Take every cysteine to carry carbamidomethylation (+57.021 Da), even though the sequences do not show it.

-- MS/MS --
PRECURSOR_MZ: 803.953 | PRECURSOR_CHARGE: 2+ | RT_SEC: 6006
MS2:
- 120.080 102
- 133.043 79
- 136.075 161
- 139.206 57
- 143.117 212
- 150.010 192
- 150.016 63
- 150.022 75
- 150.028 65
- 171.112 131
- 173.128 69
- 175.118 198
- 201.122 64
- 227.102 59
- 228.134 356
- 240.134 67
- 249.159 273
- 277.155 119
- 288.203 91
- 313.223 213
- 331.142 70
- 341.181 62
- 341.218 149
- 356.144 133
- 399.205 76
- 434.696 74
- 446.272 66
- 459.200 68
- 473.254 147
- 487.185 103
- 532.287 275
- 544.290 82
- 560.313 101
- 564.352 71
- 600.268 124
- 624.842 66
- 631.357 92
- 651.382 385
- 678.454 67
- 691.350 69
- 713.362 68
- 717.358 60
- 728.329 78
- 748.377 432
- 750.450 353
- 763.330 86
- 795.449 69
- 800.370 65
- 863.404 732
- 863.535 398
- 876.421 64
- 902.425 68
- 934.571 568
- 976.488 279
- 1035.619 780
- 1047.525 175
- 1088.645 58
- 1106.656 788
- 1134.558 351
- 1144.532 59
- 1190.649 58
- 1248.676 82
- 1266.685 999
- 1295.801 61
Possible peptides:
#1 GLGLCATALVSYLIR (confidence 0.99)
Modifications: only the fixed ones; Chemical formula: C72H123N19O20S; Monoisotopic mass: 1605.8912 Da; Share of listed intensity explained: 57%; Cleavages seen: 12 of 14; Species: Homo sapiens
Peaks accounted for:
ion	m/z
Imm-C(cam)	133.043
Imm-Y	136.075
a2	143.117
b2	171.112
y1	175.118
b3	228.134
internal YL-28	249.159
internal YL	277.155
y2	288.203
a4	313.223
internal GLC	331.142
b4	341.218
y4	564.352
y11-18^2	624.842
y5	651.382
y6	750.450
y7	863.535
y8	934.571
y9	1035.619
y10-18	1088.645
y10	1106.656
y11-18	1248.676
y11	1266.685

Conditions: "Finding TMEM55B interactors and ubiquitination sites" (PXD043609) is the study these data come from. Species of origin: Homo sapiens. The enzyme used for digestion was trypsin. These are HCD spectra acquired on Orbitrap Fusion Lumos.